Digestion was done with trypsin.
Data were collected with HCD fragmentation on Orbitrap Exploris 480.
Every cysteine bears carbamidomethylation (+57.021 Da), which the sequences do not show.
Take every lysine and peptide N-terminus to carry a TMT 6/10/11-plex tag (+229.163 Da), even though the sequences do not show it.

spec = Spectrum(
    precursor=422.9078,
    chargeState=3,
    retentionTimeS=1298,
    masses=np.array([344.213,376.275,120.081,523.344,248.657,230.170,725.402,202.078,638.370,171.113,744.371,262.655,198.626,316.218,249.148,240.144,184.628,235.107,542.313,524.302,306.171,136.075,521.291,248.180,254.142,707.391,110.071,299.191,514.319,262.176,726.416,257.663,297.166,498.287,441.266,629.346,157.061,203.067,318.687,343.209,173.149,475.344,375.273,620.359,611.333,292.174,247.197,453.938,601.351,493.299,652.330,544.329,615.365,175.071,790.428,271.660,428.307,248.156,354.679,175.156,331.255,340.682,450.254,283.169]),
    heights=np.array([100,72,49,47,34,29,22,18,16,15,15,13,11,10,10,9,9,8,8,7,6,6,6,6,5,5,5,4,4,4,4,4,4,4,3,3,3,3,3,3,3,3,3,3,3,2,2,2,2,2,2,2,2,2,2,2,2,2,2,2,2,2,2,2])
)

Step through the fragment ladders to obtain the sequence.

Precursor: m/z 422.9078; charge: 3+; neutral mass: 1265.702 Da.

y-ion ladder, read starting at the C-terminus, from H2O plus a proton (19.018):
y1 376.275: +357.257 = K(+229.16)
y2 523.344: +147.069 = F
y3 638.370: +115.026 = D
y4 725.402: +87.032 = S
The gap from the last y ion to the whole peptide (MH+) is 541.31, which corresponds to a gap, not read here

b series, read from the N-terminus, starting from a proton (1.007):
b1 344.213: +343.206 = N with the terminal +229.16
b2 441.266: +97.053 = P
b3 542.313: +101.047 = T
b4 629.346: +87.033 = S
b5 744.371: +115.025 = D
From: last b ion; to: whole peptide (MH+ - H2O); difference: 504.33 = maybe F + K(+229.16); order not shown

The spectrum is assigned to NPTSDFK, calculated mass 1265.702 Da.

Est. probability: 0.99
Fragment annotation:
ion	m/z
b1	344.213
y1	376.275
imm F	120.081
y2	523.344
whole tag	230.170
y4	725.402
y3	638.370
b5	744.371
a1	316.218
b3	542.313
b3-H2O	524.302
y4-H2O	707.391
a3	514.319
y2++	262.176
b2	441.266
b4	629.346
SD internal	203.067
y3-H2O	620.359
b4-H2O	611.333
a4	601.351
SD-CO internal	175.071